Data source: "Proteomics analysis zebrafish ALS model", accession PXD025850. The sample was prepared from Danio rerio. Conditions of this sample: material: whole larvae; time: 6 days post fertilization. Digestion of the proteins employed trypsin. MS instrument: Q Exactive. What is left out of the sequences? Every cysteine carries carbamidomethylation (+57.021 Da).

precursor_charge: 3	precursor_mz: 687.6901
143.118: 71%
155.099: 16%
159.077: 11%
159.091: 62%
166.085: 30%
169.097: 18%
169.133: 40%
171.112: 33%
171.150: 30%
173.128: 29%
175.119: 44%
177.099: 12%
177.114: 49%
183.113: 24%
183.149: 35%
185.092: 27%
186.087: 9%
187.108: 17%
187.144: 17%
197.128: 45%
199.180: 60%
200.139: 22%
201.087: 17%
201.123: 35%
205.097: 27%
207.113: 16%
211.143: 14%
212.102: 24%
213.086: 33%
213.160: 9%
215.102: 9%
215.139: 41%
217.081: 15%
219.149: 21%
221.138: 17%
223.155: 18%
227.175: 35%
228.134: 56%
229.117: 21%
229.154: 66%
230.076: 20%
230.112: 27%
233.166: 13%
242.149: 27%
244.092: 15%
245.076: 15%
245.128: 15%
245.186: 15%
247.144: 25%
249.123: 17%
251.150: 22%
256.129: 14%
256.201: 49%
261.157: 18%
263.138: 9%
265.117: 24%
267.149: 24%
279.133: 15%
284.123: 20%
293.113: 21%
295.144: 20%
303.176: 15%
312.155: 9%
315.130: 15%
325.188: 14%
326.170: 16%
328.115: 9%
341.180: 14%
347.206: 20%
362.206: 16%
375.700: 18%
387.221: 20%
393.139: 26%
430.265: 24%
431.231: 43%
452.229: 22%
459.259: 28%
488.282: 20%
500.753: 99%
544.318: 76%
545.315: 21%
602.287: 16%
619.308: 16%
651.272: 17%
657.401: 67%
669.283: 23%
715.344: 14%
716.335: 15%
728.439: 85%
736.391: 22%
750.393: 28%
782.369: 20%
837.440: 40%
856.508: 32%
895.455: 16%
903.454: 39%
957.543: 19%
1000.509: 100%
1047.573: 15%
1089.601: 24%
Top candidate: ILNDYLQDETQALIQQR, near certain, 99%
Modifications: none
Formula: C89H145N25O31
Theoretical neutral mass: 2060.0538 Da
Error: -2.6 ppm
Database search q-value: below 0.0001
Species: Danio rerio
Measured neutral mass: 2060.048 Da
Residues the ladder does not order: N3-Y5, L6-E9, T10-Q11
Ions assigned:
175.119 → y1+
199.180 → a2+
227.175 → b2+
303.176 → y2+
431.231 → y3+
544.318 → y4+
619.308 → b5+
657.401 → y5+
728.439 → y6+
957.543 → y8+